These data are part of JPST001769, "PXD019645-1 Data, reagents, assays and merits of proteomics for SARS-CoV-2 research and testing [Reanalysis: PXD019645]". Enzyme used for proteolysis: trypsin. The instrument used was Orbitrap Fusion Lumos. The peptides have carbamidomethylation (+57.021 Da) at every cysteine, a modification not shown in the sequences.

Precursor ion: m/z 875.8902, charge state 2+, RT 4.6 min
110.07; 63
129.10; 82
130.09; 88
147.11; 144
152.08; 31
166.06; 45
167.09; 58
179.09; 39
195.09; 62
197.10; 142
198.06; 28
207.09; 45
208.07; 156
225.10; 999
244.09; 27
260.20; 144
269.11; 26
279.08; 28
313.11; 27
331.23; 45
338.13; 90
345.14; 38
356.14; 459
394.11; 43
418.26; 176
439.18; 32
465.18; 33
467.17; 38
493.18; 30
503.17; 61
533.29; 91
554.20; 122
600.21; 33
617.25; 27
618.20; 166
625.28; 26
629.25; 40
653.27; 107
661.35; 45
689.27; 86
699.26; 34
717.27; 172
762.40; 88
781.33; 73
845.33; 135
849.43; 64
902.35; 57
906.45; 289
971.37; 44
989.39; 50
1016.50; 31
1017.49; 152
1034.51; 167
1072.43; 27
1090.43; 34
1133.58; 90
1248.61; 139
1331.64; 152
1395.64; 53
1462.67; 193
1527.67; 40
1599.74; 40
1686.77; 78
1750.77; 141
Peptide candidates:
* SHMM[Oxidation]DVQGSTQDSAIK (confident)
Elemental formula: C69H115N21O28S2; Error: -0.2 ppm; Share of listed intensity explained: 85%; Precursor neutral mass: 1749.766 Da
Matched peaks:
m/z 225.10: b2
m/z 356.14: b3
m/z 906.45: y9
m/z 418.26: y4
m/z 717.27: b6
m/z 1034.51: y10
m/z 618.20: b5
m/z 1331.64: y13-CH4SO
m/z 1017.49: y10-NH3
m/z 260.20: y2
m/z 147.11: y1
m/z 197.10: a2
m/z 1750.77: p
m/z 1248.61: y12
m/z 845.33: b7
m/z 554.20: b5-CH4SO
m/z 653.27: b6-CH4SO
m/z 533.29: y5
m/z 1133.58: y11
m/z 338.13: b3-H2O
m/z 130.09: y1-NH3
m/z 762.40: y7
m/z 689.27: a6
m/z 129.10: y1-H2O
m/z 781.33: b7-CH4SO
m/z 849.43: y8
m/z 110.07: immonium H
m/z 503.17: b4
m/z 902.35: b8
m/z 1395.64: y13
m/z 989.39: b9
m/z 331.23: y3
m/z 207.09: b2-H2O
m/z 661.35: y6
m/z 971.37: b9-H2O
m/z 394.11: internal MM[Oxidation]D
m/z 1599.74: y15-CH4SO
m/z 345.14: internal TQD
m/z 699.26: b6-H2O
m/z 1090.43: b10
m/z 439.18: b4-CH4SO
m/z 1016.50: y10-H2O
m/z 493.18: internal MM[Oxidation]DV
m/z 279.08: internal MM[Oxidation]
m/z 1072.43: b10-H2O
m/z 244.09: internal QD
m/z 269.11: internal HM